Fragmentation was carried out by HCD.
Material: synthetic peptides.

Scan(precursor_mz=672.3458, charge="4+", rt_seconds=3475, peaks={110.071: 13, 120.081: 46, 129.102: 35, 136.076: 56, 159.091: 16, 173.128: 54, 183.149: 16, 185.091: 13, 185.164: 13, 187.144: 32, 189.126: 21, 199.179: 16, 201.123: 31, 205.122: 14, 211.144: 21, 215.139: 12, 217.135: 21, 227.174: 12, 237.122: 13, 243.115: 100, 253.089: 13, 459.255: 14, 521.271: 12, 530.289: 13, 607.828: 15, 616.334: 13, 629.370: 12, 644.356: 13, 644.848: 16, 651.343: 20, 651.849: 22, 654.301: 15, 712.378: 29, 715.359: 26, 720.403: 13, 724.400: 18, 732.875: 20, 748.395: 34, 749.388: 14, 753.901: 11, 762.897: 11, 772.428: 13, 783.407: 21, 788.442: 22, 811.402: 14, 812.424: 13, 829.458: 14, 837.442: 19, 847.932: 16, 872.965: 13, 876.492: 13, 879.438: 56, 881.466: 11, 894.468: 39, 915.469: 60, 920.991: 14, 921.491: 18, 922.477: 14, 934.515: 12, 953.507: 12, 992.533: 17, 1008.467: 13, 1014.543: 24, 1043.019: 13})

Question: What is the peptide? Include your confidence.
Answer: TLYRDVMLETYSSLVSLGHC[Carbamidomethyl]ITK, very strong

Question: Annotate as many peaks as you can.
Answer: 110.07 [Imm-H] | 129.10 [y1-H2O] | 136.08 [Imm-Y] | 187.14 [a2] | 215.14 [b2] | 521.27 [y4] | 607.83 [y11++] | 651.34 [y12++] | 651.85 [y12++ isotope] | 715.36 [y6] | 720.40 [a6] | 732.88 [y13++] | 748.40 [b6] | 783.41 [y14++] | 811.40 [y7-NH3] | 847.93 [y15++] | 879.44 [b7] | 915.47 [y8] | 992.53 [b8] | 1014.54 [y9]

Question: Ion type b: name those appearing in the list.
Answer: b2, b6, b7 and b8.

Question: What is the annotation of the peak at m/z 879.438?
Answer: The peak at m/z 879.438 is the ion b7, which here means the first 7 residues (TLYRDVM), charge 1+.

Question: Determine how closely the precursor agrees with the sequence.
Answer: The m/z calculates to 672.3449, so the error is +1.3 ppm.

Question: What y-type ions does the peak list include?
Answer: y4, y6, y8, y9, y11, y12, y13, y14 and y15.